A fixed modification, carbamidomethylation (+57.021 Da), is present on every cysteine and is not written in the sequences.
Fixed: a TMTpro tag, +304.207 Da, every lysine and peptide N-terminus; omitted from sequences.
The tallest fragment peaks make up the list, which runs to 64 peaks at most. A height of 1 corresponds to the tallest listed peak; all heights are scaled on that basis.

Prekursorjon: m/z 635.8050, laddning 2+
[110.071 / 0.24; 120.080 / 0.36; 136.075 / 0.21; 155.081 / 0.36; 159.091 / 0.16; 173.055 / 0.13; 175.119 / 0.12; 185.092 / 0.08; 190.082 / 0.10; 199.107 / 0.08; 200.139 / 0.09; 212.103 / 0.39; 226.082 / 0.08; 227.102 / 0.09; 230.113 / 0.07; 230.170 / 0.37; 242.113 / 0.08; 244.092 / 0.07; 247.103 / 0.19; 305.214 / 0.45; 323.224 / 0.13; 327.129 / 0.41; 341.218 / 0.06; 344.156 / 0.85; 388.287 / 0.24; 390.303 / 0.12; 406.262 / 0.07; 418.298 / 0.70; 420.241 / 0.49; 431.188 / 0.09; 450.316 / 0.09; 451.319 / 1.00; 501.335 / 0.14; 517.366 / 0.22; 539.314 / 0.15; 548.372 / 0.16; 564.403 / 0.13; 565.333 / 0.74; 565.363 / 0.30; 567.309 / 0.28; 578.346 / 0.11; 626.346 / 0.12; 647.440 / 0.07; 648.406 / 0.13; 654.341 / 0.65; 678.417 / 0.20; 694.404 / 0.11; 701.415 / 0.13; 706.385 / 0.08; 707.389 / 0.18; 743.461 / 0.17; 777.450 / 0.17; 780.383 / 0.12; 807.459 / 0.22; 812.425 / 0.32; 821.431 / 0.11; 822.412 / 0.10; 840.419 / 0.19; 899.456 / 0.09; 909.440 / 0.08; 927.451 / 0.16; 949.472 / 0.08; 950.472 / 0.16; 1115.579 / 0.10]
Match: DFSWSPGGN [99%]
Formula: C51[13C]7H80N12[15N]2O18 | Theoretical neutral mass: 1269.5951 Da | Precursor error: +0.3 ppm | Matched intensity: 42% | Protein's organism: Mus musculus | Observed mass: 1269.595 Da | Peptide ends: one end was not made by the enzyme | Residues whose order the peaks leave open: G8-N9
Peaks accounted for:
120.080 F immonium
159.091 W immonium
173.055 y2-NH3
190.082 y2
212.103 internal PGG
242.113 internal SPG
247.103 y3
305.214 whole tag
327.129 y4-NH3
344.156 y4
420.241 b1
431.188 y5
539.314 a2
567.309 b2
626.346 a3
654.341 b3
812.425 a4
822.412 b4-H2O
840.419 b4
899.456 a5
909.440 b5-H2O
927.451 b5

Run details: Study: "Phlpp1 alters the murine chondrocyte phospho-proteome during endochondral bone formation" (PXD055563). The sample comes from Mus musculus. Experimental condition: material: chondrocytes; extract: total protein (unenriched); fraction: 02. Digested with trypsin. Measurements were performed with Orbitrap Fusion Lumos as the instrument.